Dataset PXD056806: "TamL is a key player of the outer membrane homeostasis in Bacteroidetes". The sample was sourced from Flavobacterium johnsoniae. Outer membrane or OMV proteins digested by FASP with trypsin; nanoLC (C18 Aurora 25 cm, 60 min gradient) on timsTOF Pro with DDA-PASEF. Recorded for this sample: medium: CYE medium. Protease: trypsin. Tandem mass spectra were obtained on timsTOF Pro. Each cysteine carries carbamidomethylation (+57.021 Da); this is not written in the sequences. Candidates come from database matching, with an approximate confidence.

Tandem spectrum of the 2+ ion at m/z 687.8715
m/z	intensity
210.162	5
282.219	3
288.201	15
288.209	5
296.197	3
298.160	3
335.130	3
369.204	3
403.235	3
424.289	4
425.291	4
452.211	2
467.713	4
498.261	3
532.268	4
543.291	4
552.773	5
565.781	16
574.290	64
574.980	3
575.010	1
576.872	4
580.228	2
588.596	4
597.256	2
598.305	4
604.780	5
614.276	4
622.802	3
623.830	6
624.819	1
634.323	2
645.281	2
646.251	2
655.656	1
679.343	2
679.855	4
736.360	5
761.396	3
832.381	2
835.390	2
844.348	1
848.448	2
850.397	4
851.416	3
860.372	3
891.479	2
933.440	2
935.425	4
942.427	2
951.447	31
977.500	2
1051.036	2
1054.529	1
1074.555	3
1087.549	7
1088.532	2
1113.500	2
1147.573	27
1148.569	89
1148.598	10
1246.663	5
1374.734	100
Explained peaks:
y(2): 288.201
y(3): 403.235
y(4): 532.268
y(5): 679.343
y(6): 736.360
y(7): 850.397
y(8): 951.447
y(10): 1147.573
y(10)++: 574.290
y(11): 1246.663
y(11)++: 623.830
b(4): 424.289
b(10): 1087.549
y(7)-H2O: 832.381
y(8)-H2O: 933.440
y(8)-NH3++: 467.713
y(10)-NH3++: 565.781
b(2)-H2O: 210.162
p: 1374.734
VPV internal: 296.197
Call: KVPVTNGFEDLR
Assignment confidence: 99%
Chemical formula: C61H99N17O19; Theoretical neutral mass: 1373.7303 Da; Share of listed intensity explained: 59%; Bonds covered: 9 of 11; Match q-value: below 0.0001; From protein: Vitamin K epoxide reductase family protein (SAMN05444388_101654, A0A1M5H157); Protein's organism: Flavobacterium johnsoniae